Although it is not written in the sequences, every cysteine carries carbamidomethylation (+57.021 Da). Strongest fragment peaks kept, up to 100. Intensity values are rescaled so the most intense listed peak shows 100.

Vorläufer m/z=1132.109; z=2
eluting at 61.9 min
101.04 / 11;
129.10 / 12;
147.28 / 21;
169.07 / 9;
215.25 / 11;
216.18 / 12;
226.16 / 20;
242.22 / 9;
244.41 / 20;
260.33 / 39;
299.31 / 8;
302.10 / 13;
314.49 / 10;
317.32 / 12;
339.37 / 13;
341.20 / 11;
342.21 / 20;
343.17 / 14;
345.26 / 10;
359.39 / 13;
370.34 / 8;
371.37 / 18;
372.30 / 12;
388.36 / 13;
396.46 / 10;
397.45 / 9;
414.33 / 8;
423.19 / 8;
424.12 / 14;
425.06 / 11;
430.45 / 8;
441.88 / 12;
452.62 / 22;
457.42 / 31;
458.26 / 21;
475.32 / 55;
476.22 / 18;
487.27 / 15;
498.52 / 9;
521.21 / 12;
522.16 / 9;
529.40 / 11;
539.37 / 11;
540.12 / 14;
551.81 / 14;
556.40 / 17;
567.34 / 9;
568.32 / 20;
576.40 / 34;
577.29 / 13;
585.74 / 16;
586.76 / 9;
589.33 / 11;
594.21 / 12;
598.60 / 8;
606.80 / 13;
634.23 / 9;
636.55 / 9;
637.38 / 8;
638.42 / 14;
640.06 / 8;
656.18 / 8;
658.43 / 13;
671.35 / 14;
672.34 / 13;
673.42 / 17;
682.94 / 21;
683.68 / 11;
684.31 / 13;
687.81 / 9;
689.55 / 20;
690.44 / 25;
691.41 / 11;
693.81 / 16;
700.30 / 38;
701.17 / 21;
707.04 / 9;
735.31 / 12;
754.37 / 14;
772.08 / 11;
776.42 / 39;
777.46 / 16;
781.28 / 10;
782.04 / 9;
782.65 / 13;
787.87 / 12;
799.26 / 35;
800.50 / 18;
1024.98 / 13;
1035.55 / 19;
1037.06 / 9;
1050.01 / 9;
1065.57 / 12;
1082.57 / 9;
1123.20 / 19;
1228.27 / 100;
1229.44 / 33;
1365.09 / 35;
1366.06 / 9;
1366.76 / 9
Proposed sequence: VDQDQNVVHPQ[Deamidated]LLSLTSQLK 75%; VDQDQNVVHPQLLSLTSQLK at M+1 10%
Measured neutral mass: 2262.203 Da
Peak annotations (top candidate): 129.10 y1-H2O; 147.28 y1; 215.25 b2; 242.22 y2-H2O; 260.33 y2; 370.34 y3-H2O; 388.36 y3; 457.42 y4-H2O; 475.32 y4; 476.22 y4 isotope; 568.32 b5-H2O; 576.40 y5; 577.29 y5 isotope; 683.68 y12++; 689.55 y6; 700.30 b6; 701.17 b6 isotope; 776.42 y7; 777.46 y7 isotope; 781.28 b7-H2O; 799.26 b7; 1035.55 b9; 1123.20 parent-H2O++

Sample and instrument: The study's record names Homo sapiens and Mus musculus. Conditions of this sample: genotype: Abca4-/-Rdh8-/- double knockout; material: retina. Cleavage enzyme: trypsin. Data were collected with HCD fragmentation on Orbitrap Fusion Lumos. Low-resolution MS/MS; allow 0.5 m/z on fragment masses.